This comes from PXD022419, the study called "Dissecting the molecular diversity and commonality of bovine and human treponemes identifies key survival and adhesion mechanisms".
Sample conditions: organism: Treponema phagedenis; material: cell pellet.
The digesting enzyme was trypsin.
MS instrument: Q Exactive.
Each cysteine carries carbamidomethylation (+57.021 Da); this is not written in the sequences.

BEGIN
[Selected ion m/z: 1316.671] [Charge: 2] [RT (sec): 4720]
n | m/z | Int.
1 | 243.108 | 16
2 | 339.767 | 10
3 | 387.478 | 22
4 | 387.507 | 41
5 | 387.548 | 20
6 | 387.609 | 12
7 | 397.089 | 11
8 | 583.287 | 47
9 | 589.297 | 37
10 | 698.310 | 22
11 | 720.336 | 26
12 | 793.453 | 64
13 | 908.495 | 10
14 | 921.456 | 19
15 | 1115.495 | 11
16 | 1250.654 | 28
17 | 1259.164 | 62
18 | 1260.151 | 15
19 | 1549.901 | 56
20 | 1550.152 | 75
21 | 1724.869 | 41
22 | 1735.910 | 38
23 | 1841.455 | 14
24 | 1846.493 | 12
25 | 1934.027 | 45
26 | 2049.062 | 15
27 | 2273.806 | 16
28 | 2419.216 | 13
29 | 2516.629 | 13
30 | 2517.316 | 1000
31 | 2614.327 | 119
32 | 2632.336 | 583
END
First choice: DPVRDDAKPFLMPIEDIFTISGR
P(correct): 0.90
Modified residues: none
Molecular formula: C118H186N30O36S
Matched intensity: 75%
Bonds covered: 6 of 22
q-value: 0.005
Observed mass: 2631.327 Da
Assigned peaks: 793.453 = y7; 1735.910 = y15; 2517.316 = y22; 1259.164 = y22++; 583.287 = b5; 698.310 = b6; 1724.869 = b15; 1250.654 = y22-NH3++; 2632.336 = prec